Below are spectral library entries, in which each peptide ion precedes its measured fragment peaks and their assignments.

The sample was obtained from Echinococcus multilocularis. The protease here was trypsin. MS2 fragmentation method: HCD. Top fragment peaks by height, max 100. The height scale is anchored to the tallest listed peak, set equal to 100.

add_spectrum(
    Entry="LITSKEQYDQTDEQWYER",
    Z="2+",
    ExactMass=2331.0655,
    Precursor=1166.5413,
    x=[171.077, 175.119, 198.124, 199.181, 215.138, 215.977, 216.001, 216.026, 216.134, 227.175, 240.098, 299.136, 299.171, 302.641, 304.161, 308.555, 310.213, 317.181, 327.167, 328.224, 397.247, 428.219, 446.225, 446.486, 467.224, 517.363, 527.495, 653.307, 654.384, 672.390, 781.368, 800.446, 906.388, 910.405, 921.419, 959.416, 1002.926, 1003.453, 1025.424, 1053.442, 1054.432, 1102.577, 1126.470, 1237.516, 1254.536, 1369.563, 1532.634, 1533.615, 1643.664, 1644.643, 1660.690, 1771.715, 1772.693, 1789.774, 1790.702, 1803.708],
    int=[15, 63, 11, 100, 11, 9, 13, 61, 61, 73, 11, 10, 10, 42, 24, 9, 16, 43, 12, 27, 22, 12, 21, 9, 39, 8, 10, 44, 32, 38, 44, 15, 10, 81, 12, 22, 15, 9, 23, 25, 9, 16, 47, 15, 77, 68, 65, 31, 25, 19, 39, 11, 16, 45, 32, 9],
    annotation=["", "y1", "int SK-H2O", "a2", "int IT", "", "", "", "int SK", "b2", "", "", "int TSK-H2O", "", "y2", "", "b3-H2O", "int TSK", "", "b3", "b4-H2O", "", "int TSKE", "", "y3", "", "", "y4", "b6-H2O", "b6", "y5", "b7", "", "y6", "", "y14^2", "y15^2", "", "y7", "y16^2", "", "", "y8", "y9-NH3", "y9", "y10", "y11", "", "y12-NH3", "", "y12", "y13-H2O", "y13-NH3", "", "", ""]
)
Match confidence: high

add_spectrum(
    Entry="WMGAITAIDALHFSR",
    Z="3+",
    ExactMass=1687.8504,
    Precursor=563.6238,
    x=[118.087, 120.081, 129.066, 129.102, 130.065, 130.087, 132.081, 136.076, 143.118, 144.081, 145.097, 147.113, 149.071, 155.082, 157.134, 159.092, 159.113, 169.134, 170.060, 170.096, 171.113, 171.149, 173.092, 173.129, 175.119, 183.149, 185.129, 187.086, 187.145, 189.069, 197.128, 199.108, 199.144, 199.180, 201.124, 207.111, 211.144, 215.139, 216.238, 217.134, 218.100, 219.149, 225.102, 227.102, 229.118, 235.108, 242.126, 242.153, 260.106, 260.197, 262.151, 268.165, 273.105, 273.642, 274.187, 283.142, 285.135, 286.176, 290.132, 300.155, 301.151, 302.650, 310.117, 313.187, 318.128, 325.187, 326.172, 342.178, 343.198, 344.182, 358.121, 375.148, 396.225, 409.219, 414.235, 429.155, 455.267, 472.294, 473.286, 475.264, 479.760, 515.280, 518.255, 546.280, 549.312, 565.804, 566.303, 583.324, 617.323, 623.334, 659.362, 662.395, 730.399, 751.396, 809.420, 845.426, 914.495, 958.512, 1029.547, 1130.596],
    int=[10, 74, 8, 31, 20, 9, 24, 56, 26, 31, 12, 15, 62, 8, 27, 100, 7, 7, 56, 15, 11, 20, 15, 8, 35, 12, 15, 7, 8, 13, 19, 18, 7, 9, 14, 8, 7, 13, 9, 7, 31, 8, 16, 30, 20, 6, 16, 13, 24, 7, 13, 12, 9, 12, 7, 15, 7, 7, 32, 9, 6, 8, 12, 7, 7, 10, 6, 8, 9, 21, 10, 8, 11, 32, 7, 9, 16, 6, 7, 8, 10, 10, 9, 47, 7, 9, 10, 38, 9, 6, 20, 7, 56, 11, 9, 73, 10, 44, 43, 49],
    annotation=["", "immonium F", "", "", "", "", "", "", "", "", "", "", "", "", "", "immonium W", "", "", "", "", "", "", "", "", "y1", "", "", "", "", "", "", "", "", "", "", "", "", "", "", "", "", "", "", "", "", "", "", "", "int MGA", "", "y2", "int AIT-H2O", "", "y4^2", "", "", "", "int AIT", "a2", "int AID", "", "", "", "", "b2", "", "", "", "int GAIT", "", "", "b3", "", "y3", "", "", "", "", "", "", "y8^2", "y9^2", "", "y4", "", "y10^2", "y10^2 iso1", "", "", "", "y5", "", "y6", "", "", "y7", "", "y8", "y9", "y10"]
)
Match confidence: high